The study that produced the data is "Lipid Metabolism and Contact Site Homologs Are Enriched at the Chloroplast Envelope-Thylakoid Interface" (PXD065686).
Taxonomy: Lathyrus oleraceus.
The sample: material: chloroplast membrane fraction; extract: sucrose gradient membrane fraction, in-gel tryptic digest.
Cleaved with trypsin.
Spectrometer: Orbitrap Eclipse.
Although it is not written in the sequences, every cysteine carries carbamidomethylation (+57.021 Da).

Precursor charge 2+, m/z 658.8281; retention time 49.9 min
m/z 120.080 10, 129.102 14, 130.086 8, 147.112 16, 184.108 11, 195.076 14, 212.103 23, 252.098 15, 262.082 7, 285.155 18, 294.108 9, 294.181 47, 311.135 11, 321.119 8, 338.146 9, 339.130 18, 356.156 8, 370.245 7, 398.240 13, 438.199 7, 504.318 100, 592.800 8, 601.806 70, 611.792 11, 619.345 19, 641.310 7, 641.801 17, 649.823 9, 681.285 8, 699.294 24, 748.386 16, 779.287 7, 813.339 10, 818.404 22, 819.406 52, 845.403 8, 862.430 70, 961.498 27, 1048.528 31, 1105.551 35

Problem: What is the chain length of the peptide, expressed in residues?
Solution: It contains 12 residues.

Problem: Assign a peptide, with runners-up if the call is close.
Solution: NPGSVNQ[+0.9840]DPIFK
ID confidence: very likely

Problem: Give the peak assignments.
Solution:
immonium F	120.080
y1-H2O	129.102
y1-NH3	130.086
y1	147.112
a2	184.108
b2-NH3	195.076
b2	212.103
b3-NH3	252.098
y2	294.181
b4-H2O	338.146
b4-NH3	339.130
b4	356.156
b5-NH3	438.199
y4	504.318
y11-H2O^2+	592.800
y11^2+	601.806
y5	619.345
parent-H2O^2+	649.823
b7-NH3	681.285
y6	748.386
b8	813.339
y7-NH3	845.403
y7	862.430
y8	961.498
y9	1048.528
y10	1105.551